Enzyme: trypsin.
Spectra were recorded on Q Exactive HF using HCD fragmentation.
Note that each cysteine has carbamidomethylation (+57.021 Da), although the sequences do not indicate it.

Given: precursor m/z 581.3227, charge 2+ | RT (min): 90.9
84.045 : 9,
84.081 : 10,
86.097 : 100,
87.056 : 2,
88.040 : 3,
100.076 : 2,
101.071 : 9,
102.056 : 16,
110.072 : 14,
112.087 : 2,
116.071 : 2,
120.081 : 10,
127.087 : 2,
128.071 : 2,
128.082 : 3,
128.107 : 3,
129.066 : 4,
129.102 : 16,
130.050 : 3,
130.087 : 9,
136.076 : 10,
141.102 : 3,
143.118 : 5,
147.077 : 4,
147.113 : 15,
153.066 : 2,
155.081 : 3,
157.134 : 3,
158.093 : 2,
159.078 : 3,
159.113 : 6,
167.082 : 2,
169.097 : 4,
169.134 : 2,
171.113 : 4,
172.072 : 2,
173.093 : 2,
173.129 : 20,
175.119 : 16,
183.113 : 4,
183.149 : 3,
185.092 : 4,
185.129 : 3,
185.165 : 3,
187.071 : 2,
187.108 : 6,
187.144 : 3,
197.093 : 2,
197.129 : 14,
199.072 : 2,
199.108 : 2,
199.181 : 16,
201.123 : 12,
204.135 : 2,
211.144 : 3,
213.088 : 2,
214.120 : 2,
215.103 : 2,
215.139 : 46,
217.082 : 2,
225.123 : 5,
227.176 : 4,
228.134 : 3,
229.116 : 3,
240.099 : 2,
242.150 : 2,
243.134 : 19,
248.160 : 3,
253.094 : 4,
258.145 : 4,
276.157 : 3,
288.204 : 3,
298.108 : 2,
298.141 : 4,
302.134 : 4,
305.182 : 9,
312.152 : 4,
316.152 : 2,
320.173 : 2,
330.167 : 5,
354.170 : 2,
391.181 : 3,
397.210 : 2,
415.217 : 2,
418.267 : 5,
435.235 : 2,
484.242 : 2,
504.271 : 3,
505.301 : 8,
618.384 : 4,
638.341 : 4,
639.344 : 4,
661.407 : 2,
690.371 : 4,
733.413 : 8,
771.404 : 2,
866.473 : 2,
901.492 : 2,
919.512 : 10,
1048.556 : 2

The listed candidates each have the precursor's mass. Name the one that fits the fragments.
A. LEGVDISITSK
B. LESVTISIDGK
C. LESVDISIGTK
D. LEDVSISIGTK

The peptide is LESVDISIGTK (C). Count of matched b and y ions: 4 for A, 7 for B, 11 for C and 9 for D.

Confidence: 0.99
Matched peaks: 84.045: immonium E-H2O, 84.081: immonium K-NH3, 86.097: immonium L/I, 88.040: immonium D, 102.056: immonium E, 129.102: y1-H2O, 130.087: y1-NH3, 143.118: int(IG-CO), 147.113: y1, 159.078: int(GT), 159.113: int(SV-CO), 169.097: int(SV-H2O), 171.113: int(IG), 173.129: int(IS-CO), 183.113: int(IS-H2O), 187.108: int(SV), 199.072: int(ES-H2O), 201.123: int(IS), 215.103: int(VD), 215.139: a2, 217.082: int(ES), 225.123: b2-H2O, 243.134: b2, 248.160: y2, 258.145: int(SIG), 298.141: int(ESV-H2O), 302.134: int(SVD), 305.182: y3, 312.152: b3-H2O, 316.152: int(ESV), 330.167: b3, 415.217: int(SVDI), 418.267: y4, 505.301: y5, 618.384: y6, 639.344: b6-H2O, 733.413: y7, 901.492: y9-H2O, 919.512: y9, 1048.556: y10